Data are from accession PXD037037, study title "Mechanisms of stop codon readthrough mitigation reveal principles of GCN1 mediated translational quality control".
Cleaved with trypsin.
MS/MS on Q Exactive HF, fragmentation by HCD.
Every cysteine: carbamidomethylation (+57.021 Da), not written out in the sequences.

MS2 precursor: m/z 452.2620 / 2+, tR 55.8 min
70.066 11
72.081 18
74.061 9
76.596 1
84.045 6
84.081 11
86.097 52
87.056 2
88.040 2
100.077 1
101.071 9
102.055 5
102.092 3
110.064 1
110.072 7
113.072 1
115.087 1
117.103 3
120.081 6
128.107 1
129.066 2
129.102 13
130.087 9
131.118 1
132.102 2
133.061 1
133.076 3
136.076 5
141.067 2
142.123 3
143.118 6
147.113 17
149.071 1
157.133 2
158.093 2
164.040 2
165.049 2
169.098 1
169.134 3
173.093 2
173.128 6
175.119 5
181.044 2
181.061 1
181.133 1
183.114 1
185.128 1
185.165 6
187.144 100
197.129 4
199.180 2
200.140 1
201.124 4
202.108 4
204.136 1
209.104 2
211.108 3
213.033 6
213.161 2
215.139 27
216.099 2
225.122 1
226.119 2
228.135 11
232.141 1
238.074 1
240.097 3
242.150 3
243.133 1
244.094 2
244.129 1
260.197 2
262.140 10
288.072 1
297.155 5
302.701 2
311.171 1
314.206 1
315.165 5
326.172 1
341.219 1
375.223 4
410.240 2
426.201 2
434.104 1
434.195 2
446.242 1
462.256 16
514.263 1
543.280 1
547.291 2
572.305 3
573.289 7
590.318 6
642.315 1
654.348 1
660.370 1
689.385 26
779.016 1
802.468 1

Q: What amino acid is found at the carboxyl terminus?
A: Lysine, symbol K.

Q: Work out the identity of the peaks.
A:
imm(V): 72.081
a1+: 74.061
imm(Q-NH3): 84.045
imm(K-NH3): 84.081
imm(L/I): 86.097
imm(D): 88.040
imm(Q): 101.071
y1-H2O+: 129.102
y1-NH3+: 130.087
y1+: 147.113
internal SL-CO: 173.128
internal SL-H2O: 183.114
internal LV-CO: 185.165
a2+: 187.144
b2-H2O+: 197.129
internal VQ-CO: 200.140
internal SL: 201.124
internal LV: 213.161
b2+: 215.139
internal QS: 216.099
internal VQ: 228.135
y2-H2O+: 244.129
y2+: 262.140
internal VQS-H2O: 297.155
b3+: 314.206
internal VQS: 315.165
internal LVQ: 341.219
y3+: 375.223
y4+: 462.256
y5-H2O+: 572.305
y5-NH3+: 573.289
y5+: 590.318
y6+: 689.385
y7+: 802.468

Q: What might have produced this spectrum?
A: TLVQSLDK
ID confidence: 99%

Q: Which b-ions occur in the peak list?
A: b2 and b3.

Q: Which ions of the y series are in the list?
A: y1, y2, y3, y4, y5, y6 and y7.

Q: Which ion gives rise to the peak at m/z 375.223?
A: That peak, m/z 375.223, is y3+: the last 3 residues (LDK), charge 1+.

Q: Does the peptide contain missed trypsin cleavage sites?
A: None present.